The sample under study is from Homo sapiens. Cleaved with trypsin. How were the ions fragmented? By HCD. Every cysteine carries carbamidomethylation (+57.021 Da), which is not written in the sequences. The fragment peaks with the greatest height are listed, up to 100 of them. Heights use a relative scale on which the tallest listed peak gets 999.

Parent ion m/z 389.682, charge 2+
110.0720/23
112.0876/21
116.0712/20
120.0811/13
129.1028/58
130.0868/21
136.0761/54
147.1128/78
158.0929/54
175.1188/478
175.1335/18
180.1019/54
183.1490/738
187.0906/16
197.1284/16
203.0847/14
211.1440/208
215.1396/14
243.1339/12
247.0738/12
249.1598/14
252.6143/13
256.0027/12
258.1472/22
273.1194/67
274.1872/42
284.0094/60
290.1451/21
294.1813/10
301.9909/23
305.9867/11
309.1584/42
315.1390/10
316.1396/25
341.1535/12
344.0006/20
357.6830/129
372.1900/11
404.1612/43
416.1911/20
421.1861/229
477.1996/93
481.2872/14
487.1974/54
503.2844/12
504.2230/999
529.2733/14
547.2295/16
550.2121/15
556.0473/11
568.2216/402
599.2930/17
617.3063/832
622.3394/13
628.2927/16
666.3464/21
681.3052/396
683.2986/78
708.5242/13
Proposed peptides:
* PLM[Oxidation]MDR - 99%
PTMs: oxidation on M3 | Molecular formula: C31H55N9O10S2 | Theoretical neutral mass: 777.3513 Da | Explained intensity: 82% | Source protein: Ras association domain-containing protein 6 (RASSF6, Q6ZTQ3) | Organism: Homo sapiens | Order not shown by the fragments: none
Peak identities: 175.1188 -> y1 | 290.1451 -> y2 | 421.1861 -> y3 | 568.2216 -> y4 | 681.3052 -> y5 | 341.1535 -> y5++ | 211.1440 -> b2 | 158.0929 -> y1-NH3 | 273.1194 -> y2-NH3 | 404.1612 -> y3-NH3 | 504.2230 -> y4-CH4SO | 550.2121 -> y4-H2O | 617.3063 -> y5-CH4SO | 309.1584 -> y5-CH4SO++ | 294.1813 -> b3-CH4SO | 183.1490 -> a2 | 357.6830 -> prec-CH4SO++ | 247.0738 -> int. MD | 112.0876 -> imm. R-NH3